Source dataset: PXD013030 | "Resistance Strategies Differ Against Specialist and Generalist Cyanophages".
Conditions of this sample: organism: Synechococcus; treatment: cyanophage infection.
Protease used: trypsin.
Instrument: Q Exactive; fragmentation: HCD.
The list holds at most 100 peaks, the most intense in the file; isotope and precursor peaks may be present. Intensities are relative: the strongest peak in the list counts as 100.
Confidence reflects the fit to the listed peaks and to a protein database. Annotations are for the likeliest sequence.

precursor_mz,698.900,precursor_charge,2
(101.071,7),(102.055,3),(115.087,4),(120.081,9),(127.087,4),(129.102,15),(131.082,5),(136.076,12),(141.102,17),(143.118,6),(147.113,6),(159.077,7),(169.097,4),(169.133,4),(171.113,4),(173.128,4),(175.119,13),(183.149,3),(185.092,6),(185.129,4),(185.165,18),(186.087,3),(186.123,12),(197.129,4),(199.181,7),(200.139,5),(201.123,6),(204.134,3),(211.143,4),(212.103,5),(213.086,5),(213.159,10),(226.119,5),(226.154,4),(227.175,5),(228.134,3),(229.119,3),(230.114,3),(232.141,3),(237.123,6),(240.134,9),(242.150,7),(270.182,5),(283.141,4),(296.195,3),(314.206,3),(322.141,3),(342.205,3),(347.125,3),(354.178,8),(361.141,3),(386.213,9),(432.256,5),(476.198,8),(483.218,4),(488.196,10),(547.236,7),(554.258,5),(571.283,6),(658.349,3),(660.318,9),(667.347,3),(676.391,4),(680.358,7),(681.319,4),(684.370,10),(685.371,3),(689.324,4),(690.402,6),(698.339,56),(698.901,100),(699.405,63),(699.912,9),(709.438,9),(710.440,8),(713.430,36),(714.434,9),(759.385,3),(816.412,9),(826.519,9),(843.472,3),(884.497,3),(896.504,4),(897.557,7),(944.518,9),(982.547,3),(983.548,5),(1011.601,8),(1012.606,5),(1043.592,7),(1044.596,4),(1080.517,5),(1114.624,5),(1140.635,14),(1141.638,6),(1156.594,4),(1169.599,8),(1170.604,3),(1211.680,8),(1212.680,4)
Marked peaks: 175.12 (y1), 232.14 (y2), 432.26 (y4), 713.43 (y7), 826.52 (y8), 897.56 (y9), 1011.60 (y10), 1140.64 (y11), 1211.68 (y12), 186.12 (b1), 571.28 (b5), 684.37 (b6), 240.13 (b2-NH3), 483.22 (b4-NH3), 554.26 (b5-NH3), 667.35 (b6-NH3), 698.90 (precursor(2+)), 296.20 (int. ILS-H2O), 314.21 (int. ILS), 102.06 (Imm-E), 685.37 (b6 13C), 699.41 (precursor(2+) 13C), 699.91 (precursor(2+) 13C2), 714.43 (y7 13C), 1012.61 (y10 13C), 1141.64 (y11 13C), 1212.68 (y12 13C)
Peptide candidates:
#1 [Carbamidomethyl]-KAENALPAILSGR (prob. 0.65)
#2 K[Carbamidomethyl]AENALPAILSGR (prob. 0.25)
The fragments leave the site open.